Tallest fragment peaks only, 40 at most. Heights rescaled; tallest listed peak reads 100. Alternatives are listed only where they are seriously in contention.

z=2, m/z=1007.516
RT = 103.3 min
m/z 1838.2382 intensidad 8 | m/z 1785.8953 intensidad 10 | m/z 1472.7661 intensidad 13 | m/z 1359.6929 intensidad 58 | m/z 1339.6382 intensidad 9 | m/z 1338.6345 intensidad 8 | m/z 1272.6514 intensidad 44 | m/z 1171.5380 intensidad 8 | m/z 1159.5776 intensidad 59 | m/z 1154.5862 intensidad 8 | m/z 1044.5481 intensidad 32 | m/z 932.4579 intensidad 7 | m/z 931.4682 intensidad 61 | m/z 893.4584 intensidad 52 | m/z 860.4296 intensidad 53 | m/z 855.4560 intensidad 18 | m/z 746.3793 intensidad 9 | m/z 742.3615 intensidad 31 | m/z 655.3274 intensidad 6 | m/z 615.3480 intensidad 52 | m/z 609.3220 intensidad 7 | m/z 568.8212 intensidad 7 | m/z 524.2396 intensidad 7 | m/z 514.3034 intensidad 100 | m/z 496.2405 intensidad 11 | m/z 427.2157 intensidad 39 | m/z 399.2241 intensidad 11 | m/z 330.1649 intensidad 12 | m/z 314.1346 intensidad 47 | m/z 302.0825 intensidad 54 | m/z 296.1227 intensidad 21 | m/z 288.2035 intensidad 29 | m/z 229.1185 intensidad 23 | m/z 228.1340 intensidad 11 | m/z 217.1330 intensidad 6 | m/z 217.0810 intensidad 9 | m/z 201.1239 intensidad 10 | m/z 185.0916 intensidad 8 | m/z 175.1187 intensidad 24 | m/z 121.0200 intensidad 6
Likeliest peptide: VEPSELSLDLANMTPEIR
Posterior probability: 99%
Molecular formula: C86H144N22O31S
Explained intensity: 85%
Backbone bonds with an ion: 13 of 17
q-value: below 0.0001
Peaks accounted for:
y1 175.12
internal-PS 185.09
a2 201.12
internal-SE 217.08
b2 229.12
y2 288.20
internal-EPS-18 296.12
internal-EPS 314.13
internal-SEL 330.16
internal-PSEL 427.22
y4 514.30
b5-18 524.24
y5 615.35
b6 655.33
b7 742.36
y6 746.38
b8 855.46
y7 860.43
y16^2 893.46
y8 931.47
y9 1044.55
b11 1154.59
y10 1159.58
y11 1272.65
y12 1359.69
y13 1472.77
y16 1785.90

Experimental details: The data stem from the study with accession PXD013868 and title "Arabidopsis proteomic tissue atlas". Material from Arabidopsis thaliana was analysed. Experimental condition: strain: Columbia-0; genotype: wild type. Protease for the digest: trypsin. Instrument = Q Exactive HF; fragmentation = HCD.